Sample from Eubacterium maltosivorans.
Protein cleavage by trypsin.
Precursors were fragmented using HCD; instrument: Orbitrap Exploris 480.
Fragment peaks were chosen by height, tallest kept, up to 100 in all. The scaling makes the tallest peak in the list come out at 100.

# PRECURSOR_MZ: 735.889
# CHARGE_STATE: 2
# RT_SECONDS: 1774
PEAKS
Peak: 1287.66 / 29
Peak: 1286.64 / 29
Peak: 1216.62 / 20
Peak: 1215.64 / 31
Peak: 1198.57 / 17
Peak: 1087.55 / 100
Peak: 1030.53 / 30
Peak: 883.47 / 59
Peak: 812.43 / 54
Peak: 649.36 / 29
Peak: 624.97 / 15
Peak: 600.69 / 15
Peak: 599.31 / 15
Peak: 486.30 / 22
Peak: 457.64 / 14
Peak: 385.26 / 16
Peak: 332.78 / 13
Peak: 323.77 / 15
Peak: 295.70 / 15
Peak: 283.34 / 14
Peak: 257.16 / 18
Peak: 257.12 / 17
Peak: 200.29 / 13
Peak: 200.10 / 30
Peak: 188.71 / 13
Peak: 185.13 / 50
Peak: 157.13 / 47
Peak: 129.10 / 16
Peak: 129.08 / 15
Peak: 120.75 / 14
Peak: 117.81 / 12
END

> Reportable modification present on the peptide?
No, none to report.

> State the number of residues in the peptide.
It contains 13 residues.

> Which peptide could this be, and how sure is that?
AIAQGFAYYTPIR (almost certain)

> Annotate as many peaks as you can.
y3+ 385.26; y4+ 486.30; y5+ 649.36; y6+ 812.43; y7+ 883.47; y8+ 1030.53; y9+ 1087.55; y11+ 1286.64; b2+ 185.13; y10-NH3+ 1198.57; y10-H2O++ 599.31; a2+ 157.13; internal-AQ 200.10; internal-AQG 257.12